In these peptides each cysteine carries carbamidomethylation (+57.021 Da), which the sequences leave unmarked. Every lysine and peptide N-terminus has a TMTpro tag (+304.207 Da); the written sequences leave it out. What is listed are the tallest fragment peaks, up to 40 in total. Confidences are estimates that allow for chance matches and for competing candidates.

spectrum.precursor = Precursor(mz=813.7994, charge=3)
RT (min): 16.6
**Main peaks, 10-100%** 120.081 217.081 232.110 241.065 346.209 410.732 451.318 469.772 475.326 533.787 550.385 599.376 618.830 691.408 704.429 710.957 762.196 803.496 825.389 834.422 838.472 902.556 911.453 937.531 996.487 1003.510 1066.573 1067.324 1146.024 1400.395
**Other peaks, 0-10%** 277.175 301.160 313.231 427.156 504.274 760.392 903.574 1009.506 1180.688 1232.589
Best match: LGFSEVELVQMVVD[-18.0106]GVK - high, 85%
Elemental formula: C99[13C]14H185N21[15N]4O31S
Mass error: +1.0 ppm
Backbone bonds with an ion: 9 of 16
Source protein: Creatine kinase B-type (CKB, P12277)
Residues: 342-358
Marked peaks: 451.32 (y1 +K) | 550.39 (y2 +V) | 704.43 (y4 +D[-18.0106]G) | 803.50 (y5 +V) | 902.56 (y6 +V) | 475.33 (b2 +LG) | 838.47 (b5 +FSE) | 937.53 (b6 +V) | 1066.57 (b7 +E) | 691.41 (b4-H2O) | 120.08 (imm(F))

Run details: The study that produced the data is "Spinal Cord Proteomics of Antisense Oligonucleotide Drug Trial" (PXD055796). The sample was obtained from Homo sapiens. Digested with trypsin. MS2 spectra: HCD, acquired on Orbitrap Astral.